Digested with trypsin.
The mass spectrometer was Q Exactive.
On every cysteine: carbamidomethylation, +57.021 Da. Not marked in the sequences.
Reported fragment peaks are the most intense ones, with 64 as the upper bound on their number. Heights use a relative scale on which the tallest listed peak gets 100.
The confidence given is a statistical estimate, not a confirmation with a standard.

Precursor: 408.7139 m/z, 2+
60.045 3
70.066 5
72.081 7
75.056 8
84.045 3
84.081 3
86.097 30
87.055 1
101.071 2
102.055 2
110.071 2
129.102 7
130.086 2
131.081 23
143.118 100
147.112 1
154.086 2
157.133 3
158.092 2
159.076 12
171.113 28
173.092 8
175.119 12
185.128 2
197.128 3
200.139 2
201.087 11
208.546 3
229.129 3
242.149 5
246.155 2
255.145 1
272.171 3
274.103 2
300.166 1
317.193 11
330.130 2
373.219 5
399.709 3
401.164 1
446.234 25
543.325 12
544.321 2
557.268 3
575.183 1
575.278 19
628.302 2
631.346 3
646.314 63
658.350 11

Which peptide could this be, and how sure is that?
GIAEEAAR
Probability: 99%

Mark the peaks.
m/z 84.045: immonium E-H2O
m/z 86.097: immonium L/I
m/z 102.055: immonium E
m/z 143.118: a(2)
m/z 157.133: int(IA-CO)
m/z 158.092: y(1)-NH3
m/z 171.113: b(2)
m/z 173.092: int(AE-CO)
m/z 175.119: y(1)
m/z 185.128: int(IA)
m/z 201.087: int(AE)
m/z 229.129: y(2)-NH3
m/z 242.149: b(3)
m/z 246.155: y(2)
m/z 300.166: y(3)-NH3
m/z 317.193: y(3)
m/z 330.130: int(AEE)
m/z 399.709: precursor-H2O^2
m/z 401.164: int(AEEA)
m/z 446.234: y(4)
m/z 557.268: y(5)-H2O
m/z 575.278: y(5)
m/z 628.302: y(6)-H2O
m/z 646.314: y(6)
Probably mixed in: SADGLTPR (2+), giving b(2) 159.076, y(2) 272.171, b(3) 274.103, y(3) 373.219, y(5) 543.325, y(6) 658.350